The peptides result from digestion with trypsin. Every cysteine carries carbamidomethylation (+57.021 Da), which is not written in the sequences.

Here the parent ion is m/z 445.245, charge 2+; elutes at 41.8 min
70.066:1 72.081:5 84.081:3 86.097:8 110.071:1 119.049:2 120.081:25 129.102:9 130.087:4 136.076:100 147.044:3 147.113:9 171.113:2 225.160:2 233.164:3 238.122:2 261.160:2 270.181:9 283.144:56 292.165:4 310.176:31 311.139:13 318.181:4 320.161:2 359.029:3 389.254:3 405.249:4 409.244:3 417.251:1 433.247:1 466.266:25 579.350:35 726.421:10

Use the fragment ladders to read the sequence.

Neutral mass 888.475 Da (precursor m/z 445.245, 2+).

The y ions, taken from the C-terminus, build up from water plus a proton (19.018):
y1 147.113: +128.095 = K
y2 310.176: +163.063 = Y
y3 409.244: +99.068 = V
y4 466.266: +57.022 = G
y5 579.350: +113.084 = L/I
y6 726.421: +147.071 = F
Mass difference, last y ion to MH+: 163.06 = Y

The sequence assigned to this spectrum is YFIGVYK, and its computed mass is 888.475 Da. The masses do not tell L from I, so that choice is not read from the ladders.

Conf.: near certain, 99%
Annotated peaks: y1 (147.113), y2 (310.176), y3 (409.244), y4 (466.266), y5 (579.350), y6 (726.421), b2 (311.139), y1-H2O (129.102), y1-NH3 (130.087), y2-H2O (292.165), a2 (283.144), int(IG) (171.113), int(FI-CO) (233.164), int(FI) (261.160), int(IGV) (270.181), int(FIG) (318.181), int(GVY) (320.161), int(FIGV) (417.251), int(IGVY) (433.247), imm V (72.081), imm K-NH3 (84.081), imm L/I (86.097), imm F (120.081), imm Y (136.076)